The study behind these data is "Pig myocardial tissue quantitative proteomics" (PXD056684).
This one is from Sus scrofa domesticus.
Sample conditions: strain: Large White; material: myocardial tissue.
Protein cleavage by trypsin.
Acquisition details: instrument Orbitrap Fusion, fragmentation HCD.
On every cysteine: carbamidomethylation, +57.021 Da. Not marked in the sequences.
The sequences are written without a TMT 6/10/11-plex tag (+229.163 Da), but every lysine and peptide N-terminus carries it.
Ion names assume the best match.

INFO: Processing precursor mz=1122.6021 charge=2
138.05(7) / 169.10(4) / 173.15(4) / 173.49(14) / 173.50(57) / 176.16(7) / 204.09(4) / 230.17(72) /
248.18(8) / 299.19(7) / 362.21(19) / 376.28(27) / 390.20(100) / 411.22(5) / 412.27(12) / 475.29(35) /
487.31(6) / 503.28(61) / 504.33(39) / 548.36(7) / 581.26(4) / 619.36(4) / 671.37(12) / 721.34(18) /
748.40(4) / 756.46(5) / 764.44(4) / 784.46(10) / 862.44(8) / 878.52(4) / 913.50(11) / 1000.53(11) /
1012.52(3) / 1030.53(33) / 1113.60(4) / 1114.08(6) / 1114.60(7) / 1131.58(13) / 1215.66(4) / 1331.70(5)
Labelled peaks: 376.28 = y1 +K, 504.33 = y2 +Q, 619.36 = y3 +D, 748.40 = y4 +E, 862.44 = y5 +N, 1030.53 = y7 +PA, 1131.58 = y8 +T, 1331.70 = y10 +SI, 390.20 = b1 +C, 503.28 = b2 +I, 671.37 = b4 +PA, 784.46 = b5 +L, 913.50 = b6 +E, 1000.53 = b7 +S, 487.31 = y2-NH3, 1012.52 = y7-H2O, 362.21 = a1, 475.29 = a2, 756.46 = a5, 1114.08 = precursor-NH3++, 169.10 = int PA, 411.22 = int PALE, 230.17 = tag ion
Peptide: CIPALESITPANEDQK, 0.99
PTMs: only the fixed ones | Theoretical neutral mass: 2243.1873 Da | Explained intensity: 74% | Backbone bonds with an ion: 13 of 15 | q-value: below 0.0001